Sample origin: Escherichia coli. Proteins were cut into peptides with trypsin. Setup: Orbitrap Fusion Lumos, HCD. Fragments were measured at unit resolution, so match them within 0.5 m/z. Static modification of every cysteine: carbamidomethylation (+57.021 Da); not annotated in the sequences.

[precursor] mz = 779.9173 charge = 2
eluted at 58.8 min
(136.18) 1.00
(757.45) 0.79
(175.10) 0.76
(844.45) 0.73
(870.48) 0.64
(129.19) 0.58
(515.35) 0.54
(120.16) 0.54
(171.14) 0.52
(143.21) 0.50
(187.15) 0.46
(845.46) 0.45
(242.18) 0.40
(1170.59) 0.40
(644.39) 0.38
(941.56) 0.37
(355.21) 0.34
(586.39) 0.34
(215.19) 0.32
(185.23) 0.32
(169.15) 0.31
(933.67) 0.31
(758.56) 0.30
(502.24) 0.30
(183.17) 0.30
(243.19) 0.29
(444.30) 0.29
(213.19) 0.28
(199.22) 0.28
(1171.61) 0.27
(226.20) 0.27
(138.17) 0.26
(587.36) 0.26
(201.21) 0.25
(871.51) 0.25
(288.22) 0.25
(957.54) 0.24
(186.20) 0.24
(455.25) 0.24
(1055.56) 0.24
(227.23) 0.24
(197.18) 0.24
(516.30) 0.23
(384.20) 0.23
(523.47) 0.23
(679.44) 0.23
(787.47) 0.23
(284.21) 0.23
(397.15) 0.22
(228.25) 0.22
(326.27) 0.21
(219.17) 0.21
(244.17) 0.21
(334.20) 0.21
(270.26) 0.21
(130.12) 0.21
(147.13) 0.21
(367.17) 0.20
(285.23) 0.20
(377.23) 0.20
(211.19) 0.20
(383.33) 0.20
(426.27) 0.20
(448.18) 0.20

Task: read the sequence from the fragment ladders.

Given a precursor m/z of 779.9173 and a charge of 2+, the neutral mass equals 1557.820 Da.

Take water plus a proton (19.018) as the start and read the y series from the C-terminus:
y1 175.10: +156.08 = R
y2 288.22: +113.12 = L/I
y4 515.35: +227.13 = a gap that fits A + R, or K/Q + V, or L/I + N (order open)
y5 644.39: +129.04 = E
y6 757.45: +113.06 = L/I
y7 870.48: +113.03 = L/I
y8 941.56: +71.08 = A
y9 1055.56: +114.00 = N
y10 1170.59: +115.03 = D
Taking the last y ion from MH+ leaves 388.24 = a gap that this step does not resolve

Start at 1.007 (a proton) and follow the b series from the N-terminus:
b2 171.14: +170.13 = a gap that fits A + V, or G + L/I (order open)
b3 242.18: +71.04 = A

b 242.18 plus y 1170.59 differs from the neutral mass plus two protons by 147.06 = possibly F, or M(+15.99)

The steps fix <gap 170.13>A<gap 147.06>DNALLE<gap 227.13>LR, where a mass stands for residues that they leave open. Leu and Ile weigh the same, so both are written L.

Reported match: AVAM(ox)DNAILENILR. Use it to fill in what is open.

The gap of 170.13 is AV, calculated 170.106.
The gap of 147.06 is M(ox), calculated 147.035.
The gap of 227.13 is NI, calculated 227.127.
Whole peptide: calculated 1557.818 Da, measured 1557.820.

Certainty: very strong
Peaks accounted for: a2 (143.21), b2 (171.14), y1 (175.10), b3 (242.18), y2-H2O (270.26), y2 (288.22), y3-H2O (383.33), y3-NH3 (384.20), y4 (515.35), y4 isotope (516.30), y5 (644.39), y6 (757.45), y6 isotope (758.56), y7 (870.48), y7 isotope (871.51), y8 (941.56), y9 (1055.56), y10 (1170.59), y10 isotope (1171.61)